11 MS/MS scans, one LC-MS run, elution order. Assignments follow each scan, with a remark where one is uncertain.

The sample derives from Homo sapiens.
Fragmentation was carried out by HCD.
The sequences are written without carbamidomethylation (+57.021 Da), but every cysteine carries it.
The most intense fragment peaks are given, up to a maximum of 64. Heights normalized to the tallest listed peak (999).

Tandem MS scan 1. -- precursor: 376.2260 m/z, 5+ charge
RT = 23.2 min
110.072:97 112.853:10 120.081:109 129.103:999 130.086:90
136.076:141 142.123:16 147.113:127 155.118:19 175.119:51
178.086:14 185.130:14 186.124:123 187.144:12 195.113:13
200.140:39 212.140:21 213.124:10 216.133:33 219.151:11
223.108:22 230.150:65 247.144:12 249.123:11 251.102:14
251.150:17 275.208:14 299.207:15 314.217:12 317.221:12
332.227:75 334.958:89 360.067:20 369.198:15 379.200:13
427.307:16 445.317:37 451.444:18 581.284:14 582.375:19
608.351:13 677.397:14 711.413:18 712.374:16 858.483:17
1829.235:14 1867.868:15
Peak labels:
y1 +K: 147.113
y2 +K: 275.208
y3 +G: 332.227
y4 +I: 445.317
y5 +H: 582.375
y6 +E: 711.413
y7 +F: 858.483
y1-H2O: 129.103
y1-NH3: 130.086
y3-H2O: 314.217
y12-H2O²⁺: 677.397
a2: 187.144
AKV internal: 299.207
KYS internal: 379.200
H immonium: 110.072
F immonium: 120.081
Y immonium: 136.076
Candidate: ITKYSKAKVFEHIGKK
Estimated confidence: strong, 90%
Lower-ranked matches: -

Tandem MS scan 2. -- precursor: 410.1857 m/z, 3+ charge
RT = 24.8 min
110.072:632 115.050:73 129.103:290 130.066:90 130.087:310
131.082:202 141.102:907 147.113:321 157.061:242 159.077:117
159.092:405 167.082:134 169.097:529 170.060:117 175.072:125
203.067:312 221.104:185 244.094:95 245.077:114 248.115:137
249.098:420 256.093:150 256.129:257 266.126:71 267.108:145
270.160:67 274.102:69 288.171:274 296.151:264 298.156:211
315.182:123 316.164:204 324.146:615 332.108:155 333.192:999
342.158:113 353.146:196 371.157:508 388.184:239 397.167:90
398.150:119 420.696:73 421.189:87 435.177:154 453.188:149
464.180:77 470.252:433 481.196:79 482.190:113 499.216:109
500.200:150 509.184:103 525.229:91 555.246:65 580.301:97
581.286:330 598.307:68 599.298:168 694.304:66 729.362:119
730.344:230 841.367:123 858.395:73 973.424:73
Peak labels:
y1 +K: 147.113
y2 +W: 333.192
y3 +H: 470.252
y4 +Q(deam): 599.298
y6 +QM: 858.395
y7 +D: 973.424
b2 +PA: 169.097
b3 +S: 256.129
b4 +D: 371.157
b5 +Q: 499.216
y1-H2O: 129.103
y1-NH3: 130.087
y2-H2O: 315.182
y2-NH3: 316.164
y4-H2O: 581.286
y6-NH3: 841.367
y6-NH3²⁺: 421.189
b4-H2O: 353.146
b5-NH3: 482.190
a2: 141.102
AS-CO internal: 131.082
AS internal: 159.077
SD-CO internal: 175.072
SD internal: 203.067
DQ internal: 244.094
ASD-H2O internal: 256.093
Q(deam)H internal: 267.108
ASD internal: 274.102
HW-CO internal: 296.151
HW internal: 324.146
MQ(deam)H internal: 398.150
Q(deam)HW internal: 453.188
H immonium: 110.072
W immonium: 159.092
Candidate: PASDQMQ(deam)HWK
Estimated confidence: weak, 50%
Lower-ranked matches: PASDQ(deam)MQHWK - weak, 50%
Positional isomers that this scan does not fully resolve.

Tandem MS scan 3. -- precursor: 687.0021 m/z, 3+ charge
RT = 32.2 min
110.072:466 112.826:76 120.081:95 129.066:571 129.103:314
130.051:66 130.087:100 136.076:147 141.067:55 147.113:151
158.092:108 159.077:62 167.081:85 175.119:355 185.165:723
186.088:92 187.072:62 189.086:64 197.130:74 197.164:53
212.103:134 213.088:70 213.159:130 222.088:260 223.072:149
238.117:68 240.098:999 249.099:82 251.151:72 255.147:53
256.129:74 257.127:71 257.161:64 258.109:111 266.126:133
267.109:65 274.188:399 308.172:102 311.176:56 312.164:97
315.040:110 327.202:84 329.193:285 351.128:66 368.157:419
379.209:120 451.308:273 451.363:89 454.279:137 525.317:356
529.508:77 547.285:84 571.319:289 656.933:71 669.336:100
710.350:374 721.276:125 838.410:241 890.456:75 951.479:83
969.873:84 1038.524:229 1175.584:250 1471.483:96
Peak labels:
y1 +R: 175.119
y2 +V: 274.188
y5 +SGE: 547.285
y6 +Y: 710.350
y7 +Q: 838.410
y9 +SI: 1038.524
y10 +H: 1175.584
b2 +EQ: 258.109
y1-NH3: 158.092
y2-NH3: 257.161
b2-H2O: 240.098
b3-H2O: 368.157
PSA internal: 256.129
H immonium: 110.072
Y immonium: 136.076
Candidate: EQQPSALEHSIQYSGEVR at M+1
Estimated confidence: strong, 90%
Lower-ranked matches: -

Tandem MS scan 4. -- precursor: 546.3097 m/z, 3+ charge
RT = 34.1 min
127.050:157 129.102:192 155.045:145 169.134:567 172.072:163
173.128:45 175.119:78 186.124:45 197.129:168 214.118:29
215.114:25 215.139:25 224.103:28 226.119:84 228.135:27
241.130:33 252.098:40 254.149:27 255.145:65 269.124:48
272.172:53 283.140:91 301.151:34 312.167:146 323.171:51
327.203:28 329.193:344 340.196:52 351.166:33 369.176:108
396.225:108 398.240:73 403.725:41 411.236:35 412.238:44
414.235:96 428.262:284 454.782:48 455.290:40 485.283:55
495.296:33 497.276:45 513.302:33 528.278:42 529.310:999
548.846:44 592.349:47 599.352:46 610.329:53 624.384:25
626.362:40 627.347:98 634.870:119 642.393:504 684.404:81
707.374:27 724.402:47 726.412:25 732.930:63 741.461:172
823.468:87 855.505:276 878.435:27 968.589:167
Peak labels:
y1 +R: 175.119
y2 +P: 272.172
y3 +G: 329.193
y4 +V: 428.262
y5 +T: 529.310
y6 +I: 642.393
y7 +V: 741.461
y8 +N: 855.505
y9 +L: 968.589
y10²⁺ +K: 548.846
y12²⁺ +GD: 634.870
y13²⁺ +V: 684.404
y14²⁺ +P: 732.930
b2 +GN: 172.072
b3 +P: 269.124
y2-NH3: 255.145
y3-NH3: 312.167
y4-NH3: 411.236
y6-H2O: 624.384
y12-NH3²⁺: 626.362
b2-NH3: 155.045
b3-NH3: 252.098
b4-NH3: 351.166
b9-NH3: 878.435
a3: 241.130
PV-CO internal: 169.134
NV-CO internal: 186.124
PV internal: 197.129
NV internal: 214.118
IT internal: 215.139
LN internal: 228.135
PVG internal: 254.149
GDK internal: 301.151
LNV internal: 327.203
PVGD internal: 369.176
GDKL internal: 414.235
Candidate: GNPVGDKLNVITVGPR at M+1
Estimated confidence: strong, 90%
Lower-ranked matches: -

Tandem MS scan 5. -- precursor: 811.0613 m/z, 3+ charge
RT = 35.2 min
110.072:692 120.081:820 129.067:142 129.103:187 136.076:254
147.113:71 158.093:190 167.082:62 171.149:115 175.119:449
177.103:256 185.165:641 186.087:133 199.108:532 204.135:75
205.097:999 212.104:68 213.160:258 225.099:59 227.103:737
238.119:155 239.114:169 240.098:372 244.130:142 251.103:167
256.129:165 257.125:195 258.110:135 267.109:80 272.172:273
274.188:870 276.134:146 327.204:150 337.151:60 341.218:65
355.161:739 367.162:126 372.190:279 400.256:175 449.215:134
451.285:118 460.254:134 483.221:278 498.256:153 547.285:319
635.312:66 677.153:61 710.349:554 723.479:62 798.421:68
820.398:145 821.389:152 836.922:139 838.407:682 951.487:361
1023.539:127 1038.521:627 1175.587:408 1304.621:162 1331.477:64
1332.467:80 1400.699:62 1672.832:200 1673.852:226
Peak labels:
y1 +R: 175.119
y2 +V: 274.188
y4 +GE: 460.254
y5 +S: 547.285
y6 +Y: 710.349
y7 +Q: 838.407
y8 +I: 951.487
y9 +S: 1038.521
y10 +H: 1175.587
y11 +E: 1304.621
y15: 1672.832
y15²⁺: 836.922
b2 +FG: 205.097
b3 +A: 276.134
y1-NH3: 158.093
y7-H2O: 820.398
y7-NH3: 821.389
a2: 177.103
GA internal: 129.067
PE-CO internal: 199.108
HS internal: 225.099
PE internal: 227.103
PSA-H2O internal: 238.119
EH-CO internal: 239.114
EQ-H2O internal: 240.098
YS internal: 251.103
PSA internal: 256.129
QQ internal: 257.125
EQ internal: 258.110
EH internal: 267.109
PEQ-H2O internal: 337.151
PEQ internal: 355.161
PEQQ internal: 483.221
PSALE internal: 498.256
PSALEH internal: 635.312
H immonium: 110.072
F immonium: 120.081
Y immonium: 136.076
Candidate: FGAPEQQPSALEHSIQYSGEVR at M+1
Estimated confidence: strong, 90%
Lower-ranked matches: -

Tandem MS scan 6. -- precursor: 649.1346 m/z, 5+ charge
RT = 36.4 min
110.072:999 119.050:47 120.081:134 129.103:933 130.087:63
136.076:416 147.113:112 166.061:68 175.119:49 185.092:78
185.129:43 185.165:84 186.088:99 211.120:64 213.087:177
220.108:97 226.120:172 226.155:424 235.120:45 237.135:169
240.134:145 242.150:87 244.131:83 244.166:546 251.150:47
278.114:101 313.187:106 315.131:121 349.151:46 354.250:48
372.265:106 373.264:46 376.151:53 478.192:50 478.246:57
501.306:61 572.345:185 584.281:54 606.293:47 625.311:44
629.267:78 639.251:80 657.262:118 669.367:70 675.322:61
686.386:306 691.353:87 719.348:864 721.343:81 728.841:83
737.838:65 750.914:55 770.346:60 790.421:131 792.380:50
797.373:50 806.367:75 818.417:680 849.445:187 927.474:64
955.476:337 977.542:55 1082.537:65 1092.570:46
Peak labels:
y1 +K: 147.113
y2 +P: 244.166
y3 +K: 372.265
y4 +E: 501.306
y4²⁺: 251.150
y5 +A: 572.345
y6 +N: 686.386
y7 +Y: 849.445
y8 +K: 977.542
y9 +D: 1092.570
b8²⁺: 478.246
b13²⁺: 737.838
b14²⁺ +H: 806.367
y1-H2O: 129.103
y1-NH3: 130.087
y2-H2O: 226.155
y3-H2O: 354.250
y4-H2O²⁺: 242.150
y6-NH3: 669.367
y13-NH3²⁺: 750.914
b13-H2O²⁺: 728.841
b14-H2O²⁺: 797.373
IQA internal: 313.187
NAE internal: 315.131
YNA internal: 349.151
PDY internal: 376.151
YNAE internal: 478.192
PDYGSH internal: 657.262
H immonium: 110.072
F immonium: 120.081
Y immonium: 136.076
Candidate: VKNFTEVHPDYGSHIQALLDKYNAEKPK
Estimated confidence: strong, 90%
Lower-ranked matches: -

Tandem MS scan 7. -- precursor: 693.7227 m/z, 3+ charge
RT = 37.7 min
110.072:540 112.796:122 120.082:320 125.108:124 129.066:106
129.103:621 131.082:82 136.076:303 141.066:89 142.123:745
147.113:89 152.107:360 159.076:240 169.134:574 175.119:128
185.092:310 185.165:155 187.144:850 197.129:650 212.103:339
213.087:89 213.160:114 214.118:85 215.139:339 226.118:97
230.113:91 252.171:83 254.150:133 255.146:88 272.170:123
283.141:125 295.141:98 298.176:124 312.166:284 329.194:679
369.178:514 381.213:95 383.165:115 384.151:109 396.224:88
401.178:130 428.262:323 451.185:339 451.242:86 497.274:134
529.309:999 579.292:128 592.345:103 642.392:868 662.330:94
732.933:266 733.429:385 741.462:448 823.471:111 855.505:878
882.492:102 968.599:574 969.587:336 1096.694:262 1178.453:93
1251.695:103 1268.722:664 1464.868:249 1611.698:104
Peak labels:
y1 +R: 175.119
y2 +P: 272.170
y3 +G: 329.194
y4 +V: 428.262
y5 +T: 529.309
y6 +I: 642.392
y7 +V: 741.462
y8 +N: 855.505
y9 +L: 968.599
y10 +K: 1096.694
y12 +GD: 1268.722
y14 +PV: 1464.868
y14²⁺: 732.933
y18²⁺: 882.492
b2 +LT: 215.139
y2-NH3: 255.146
y3-NH3: 312.166
y12-NH3: 1251.695
b2-H2O: 197.129
b3-H2O: 298.176
a2: 187.144
GA internal: 129.066
TG-CO internal: 131.082
TG-H2O internal: 141.066
TG internal: 159.076
VI-CO internal: 185.165
NP internal: 212.103
VI internal: 213.160
NV internal: 214.118
TGA internal: 230.113
PVG internal: 254.150
PVGD internal: 369.178
PVGDK internal: 497.274
y14²⁺ iso1: 733.429
Candidate: LTTGAGNPVGDKLNVITVGPR
Estimated confidence: very strong, 99%
Lower-ranked matches: -

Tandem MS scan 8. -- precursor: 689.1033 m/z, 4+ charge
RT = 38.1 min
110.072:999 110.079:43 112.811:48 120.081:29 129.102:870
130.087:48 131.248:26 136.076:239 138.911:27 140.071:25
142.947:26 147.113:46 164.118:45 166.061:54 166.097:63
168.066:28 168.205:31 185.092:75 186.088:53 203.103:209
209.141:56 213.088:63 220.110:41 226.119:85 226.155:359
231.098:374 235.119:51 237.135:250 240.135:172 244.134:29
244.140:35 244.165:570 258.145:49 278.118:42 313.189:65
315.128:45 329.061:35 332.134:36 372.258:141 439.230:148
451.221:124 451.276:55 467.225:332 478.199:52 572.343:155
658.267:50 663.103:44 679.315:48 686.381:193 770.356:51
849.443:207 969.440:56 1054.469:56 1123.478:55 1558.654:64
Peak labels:
y1 +K: 147.113
y2 +P: 244.165
y3 +K: 372.258
y5 +AE: 572.343
y6 +N: 686.381
y7 +Y: 849.443
b2 +TE: 231.098
b4 +VH: 467.225
b6 +PD: 679.315
b10: 1123.478
y1-H2O: 129.102
y1-NH3: 130.087
y2-H2O: 226.155
b2-H2O: 213.088
a2: 203.103
a4: 439.230
NA internal: 186.088
VH-CO internal: 209.141
HP internal: 235.119
VH internal: 237.135
EK-H2O internal: 240.135
EK internal: 258.145
IQA internal: 313.189
NAE internal: 315.128
H immonium: 110.072
Y immonium: 136.076
Candidate: TEVHPDYGSHIQALLDKYNAEKPK
Estimated confidence: strong, 90%
Lower-ranked matches: -

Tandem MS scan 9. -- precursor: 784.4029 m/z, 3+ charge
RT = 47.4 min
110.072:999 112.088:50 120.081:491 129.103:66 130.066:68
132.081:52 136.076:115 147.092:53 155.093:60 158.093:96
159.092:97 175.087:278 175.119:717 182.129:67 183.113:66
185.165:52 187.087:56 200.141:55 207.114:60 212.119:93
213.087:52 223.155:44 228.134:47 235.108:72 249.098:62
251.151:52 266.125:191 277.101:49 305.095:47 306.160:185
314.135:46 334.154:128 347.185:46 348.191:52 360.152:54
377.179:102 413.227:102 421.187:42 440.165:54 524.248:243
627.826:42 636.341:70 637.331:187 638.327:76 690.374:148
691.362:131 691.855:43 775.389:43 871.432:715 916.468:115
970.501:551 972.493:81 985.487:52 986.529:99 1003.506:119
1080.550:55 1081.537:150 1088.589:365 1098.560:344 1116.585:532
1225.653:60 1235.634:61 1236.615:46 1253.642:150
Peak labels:
y1 +R: 175.119
y3 +SD: 377.179
y4 +F: 524.248
y5 +L: 637.331
y7 +SF: 871.432
y8 +V: 970.501
y9 +Q: 1098.560
b2 +FW: 334.154
b3 +S: 421.187
b5 +LR: 690.374
b7 +PE: 916.468
b8 +S: 1003.506
b9 +L: 1116.585
b10 +H: 1253.642
b11²⁺ +Q: 691.362
y1-NH3: 158.093
y3-NH3: 360.152
y9-H2O: 1080.550
y9-NH3: 1081.537
b8-H2O: 985.487
b10-NH3: 1236.615
a2: 306.160
a9: 1088.589
a10: 1225.653
QV-CO internal: 200.141
SF-CO internal: 207.114
LH-CO internal: 223.155
QV internal: 228.134
SF internal: 235.108
LH internal: 251.151
HQ internal: 266.125
PES internal: 314.135
SFL internal: 348.191
H immonium: 110.072
R-NH3 immonium: 112.088
F immonium: 120.081
W immonium: 159.092
Candidate: FWSLRPESLHQVSFLFSDR
Estimated confidence: very strong, 99%
Lower-ranked matches: -

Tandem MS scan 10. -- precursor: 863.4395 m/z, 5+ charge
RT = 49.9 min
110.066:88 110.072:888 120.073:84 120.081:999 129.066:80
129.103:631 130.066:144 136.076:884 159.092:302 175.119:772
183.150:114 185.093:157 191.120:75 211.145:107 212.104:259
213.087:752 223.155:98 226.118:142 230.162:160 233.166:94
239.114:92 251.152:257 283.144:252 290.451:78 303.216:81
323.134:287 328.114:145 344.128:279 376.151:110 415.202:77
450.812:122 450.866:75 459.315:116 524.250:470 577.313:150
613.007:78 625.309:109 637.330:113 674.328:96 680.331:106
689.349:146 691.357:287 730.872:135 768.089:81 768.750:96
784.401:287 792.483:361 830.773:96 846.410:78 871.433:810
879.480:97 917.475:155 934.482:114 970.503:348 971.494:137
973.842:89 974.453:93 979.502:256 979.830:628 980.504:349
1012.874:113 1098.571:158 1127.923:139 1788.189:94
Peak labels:
y1 +R: 175.119
y4 +FSD: 524.250
y5 +L: 637.330
y6 +F: 784.401
y7 +S: 871.433
y8 +V: 970.503
y9 +Q: 1098.571
b3-H2O²⁺: 191.120
DPD internal: 328.114
PDM internal: 344.128
PQTHL internal: 577.313
H immonium: 110.072
F immonium: 120.081
W immonium: 159.092
Candidate: KRNPQTHLKDPDMVWDFWSLRPESLHQVSFLFSDR at M+1
Estimated confidence: weak, 60%
Lower-ranked matches: -

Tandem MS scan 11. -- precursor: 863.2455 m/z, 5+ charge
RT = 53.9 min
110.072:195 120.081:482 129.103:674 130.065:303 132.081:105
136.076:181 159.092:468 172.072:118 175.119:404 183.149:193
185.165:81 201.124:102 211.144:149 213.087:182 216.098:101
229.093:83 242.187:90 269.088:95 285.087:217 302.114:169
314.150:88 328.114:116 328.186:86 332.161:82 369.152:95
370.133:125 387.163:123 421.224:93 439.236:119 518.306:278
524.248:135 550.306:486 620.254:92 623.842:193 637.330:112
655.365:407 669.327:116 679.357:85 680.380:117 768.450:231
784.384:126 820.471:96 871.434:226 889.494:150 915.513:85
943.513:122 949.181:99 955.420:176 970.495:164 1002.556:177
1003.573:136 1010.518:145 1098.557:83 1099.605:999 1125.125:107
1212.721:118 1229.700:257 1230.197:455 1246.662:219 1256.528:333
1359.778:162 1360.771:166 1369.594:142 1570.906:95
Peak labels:
y1 +R: 175.119
y4 +SQK: 518.306
y5 +H: 655.365
y5²⁺: 328.186
y6 +I: 768.450
y7 +F: 915.513
y8 +S: 1002.556
y9 +P: 1099.605
y9²⁺: 550.306
y10 +F: 1246.662
y10²⁺: 623.842
y11²⁺ +L: 680.380
y20²⁺: 1229.700
b3 +KFY: 439.236
b5 +TE: 669.327
b8 +DGN: 955.420
b10 +WD: 1256.528
b3-H2O: 421.224
b10-NH3²⁺: 620.254
GN internal: 172.072
PI-CO internal: 183.149
PI internal: 211.144
DP internal: 213.087
NT internal: 216.098
NN internal: 229.093
WD internal: 302.114
FPS-H2O internal: 314.150
FPS internal: 332.161
GNNT internal: 387.163
H immonium: 110.072
F immonium: 120.081
Y immonium: 136.076
W immonium: 159.092
y20²⁺ iso1: 1230.197
Candidate: KFYTEDGNWDLVGNNTPIFFIRDPILFPSFIHSQKR
Estimated confidence: strong, 90%
Lower-ranked matches: -
Looks chimeric with: LKDPDMVWDFWSLRPESLHQVSFLFSDR (4+, m/z 863.43): b2 242.187, y4 524.248, y5 637.330, y7 871.434, y9 1098.557